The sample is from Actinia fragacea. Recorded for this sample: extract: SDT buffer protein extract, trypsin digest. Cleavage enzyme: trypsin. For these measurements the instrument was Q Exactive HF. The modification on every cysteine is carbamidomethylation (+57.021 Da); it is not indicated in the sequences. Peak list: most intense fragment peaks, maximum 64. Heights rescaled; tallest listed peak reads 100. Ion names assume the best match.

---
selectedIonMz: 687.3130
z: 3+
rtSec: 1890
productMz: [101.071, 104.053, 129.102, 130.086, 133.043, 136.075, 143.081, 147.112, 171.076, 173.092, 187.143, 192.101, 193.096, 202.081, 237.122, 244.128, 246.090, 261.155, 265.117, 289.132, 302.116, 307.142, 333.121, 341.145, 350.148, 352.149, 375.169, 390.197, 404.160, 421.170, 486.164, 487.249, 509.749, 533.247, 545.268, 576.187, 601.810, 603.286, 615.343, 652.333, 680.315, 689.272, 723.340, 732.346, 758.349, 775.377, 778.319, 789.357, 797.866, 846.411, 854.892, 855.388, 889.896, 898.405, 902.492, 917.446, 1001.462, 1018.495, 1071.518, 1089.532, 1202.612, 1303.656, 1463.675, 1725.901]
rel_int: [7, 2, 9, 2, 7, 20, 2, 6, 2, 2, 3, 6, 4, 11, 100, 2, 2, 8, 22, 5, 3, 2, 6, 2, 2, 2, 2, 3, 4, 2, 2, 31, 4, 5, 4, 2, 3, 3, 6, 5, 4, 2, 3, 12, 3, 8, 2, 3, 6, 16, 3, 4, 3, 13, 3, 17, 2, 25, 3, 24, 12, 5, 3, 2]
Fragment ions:
104.053,imm(M)
129.102,y1-H2O
130.086,y1-NH3
133.043,imm(C(cam))
136.075,imm(Y)
143.081,int(AA)
147.112,y1
173.092,int(TA)
237.122,a2
244.128,y4^2
246.090,int(NM)
261.155,y2
265.117,b2
289.132,int(CK)
341.145,int(PEN)
375.169,int(CTL)
390.197,y3
404.160,int(TAAC)
487.249,y4
509.749,y9^2
615.343,y5
758.349,y6-NH3
775.377,y6
846.411,y7
889.896,y16-NH3^2
898.405,y16^2
917.446,y8
1001.462,y9-NH3
1018.495,y9
Rank 1: TYGNMCTLTTAACKPENK
Estimated confidence: 99%
Not ruled out: -
Mods: only the fixed ones | Molecular formula: C84H138N24O30S3 | Calculated monoisotopic mass: 2058.9173 Da | Matched intensity: 67% | Residues whose order the peaks leave open: T1-Y2, G3-T9